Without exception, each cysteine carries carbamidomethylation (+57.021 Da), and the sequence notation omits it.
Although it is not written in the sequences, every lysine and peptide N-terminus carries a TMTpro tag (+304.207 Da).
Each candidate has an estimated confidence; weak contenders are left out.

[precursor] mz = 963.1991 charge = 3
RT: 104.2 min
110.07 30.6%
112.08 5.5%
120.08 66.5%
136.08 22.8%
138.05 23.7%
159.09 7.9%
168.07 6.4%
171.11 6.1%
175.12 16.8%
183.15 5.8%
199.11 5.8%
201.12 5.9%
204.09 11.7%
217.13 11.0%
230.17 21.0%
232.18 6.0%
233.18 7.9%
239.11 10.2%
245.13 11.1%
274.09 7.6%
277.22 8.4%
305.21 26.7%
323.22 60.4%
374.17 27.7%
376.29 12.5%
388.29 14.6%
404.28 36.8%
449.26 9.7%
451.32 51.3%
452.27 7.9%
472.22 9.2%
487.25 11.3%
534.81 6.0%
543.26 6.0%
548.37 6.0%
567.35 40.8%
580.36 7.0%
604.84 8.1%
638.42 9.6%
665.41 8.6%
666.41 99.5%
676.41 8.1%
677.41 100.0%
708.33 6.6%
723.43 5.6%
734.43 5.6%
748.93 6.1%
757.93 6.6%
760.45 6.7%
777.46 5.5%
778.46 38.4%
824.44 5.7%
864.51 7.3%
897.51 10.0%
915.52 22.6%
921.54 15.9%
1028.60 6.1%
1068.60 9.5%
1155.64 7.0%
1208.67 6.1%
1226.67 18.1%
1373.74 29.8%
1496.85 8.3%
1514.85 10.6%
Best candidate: VYVPTGFSAFPFELLHTPEK (firm, 99%)
Formula: C127[13C]14H209N25[15N]4O35; Error: -2.2 ppm; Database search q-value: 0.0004; Protein: Epoxide hydrolase 1 (EPHX1, P07099); Residues: 392-411; Organism: Homo sapiens; Precursor neutral mass: 2886.575 Da; Residues whose order the peaks leave open: P4-T5, P11-L14
Peak assignments: [(110.07, "immonium H"), (120.08, "immonium F"), (136.08, "immonium Y"), (171.11, "int PT-CO"), (199.11, "int PT"), (217.13, "int FP-CO"), (239.11, "int HT"), (245.13, "int FP"), (305.21, "tag ion"), (374.17, "int PFE"), (376.29, "a1"), (404.28, "b1"), (449.26, "y5-H2O²⁺"), (451.32, "y1"), (487.25, "int PFEL"), (567.35, "b2"), (580.36, "y2"), (638.42, "a3"), (666.41, "b3"), (677.41, "y3"), (748.93, "y10-H2O²⁺"), (757.93, "y10²⁺"), (760.45, "y4-H2O"), (778.46, "y4"), (864.51, "b5"), (897.51, "y5-H2O"), (915.52, "y5"), (921.54, "b6"), (1028.60, "y6"), (1068.60, "b7"), (1155.64, "b8"), (1208.67, "b9-H2O"), (1226.67, "b9"), (1373.74, "b10"), (1496.85, "y10-H2O"), (1514.85, "y10")]

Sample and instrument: Biological source: Homo sapiens. Digested with trypsin. Instrument and fragmentation method: Orbitrap Exploris 480, HCD.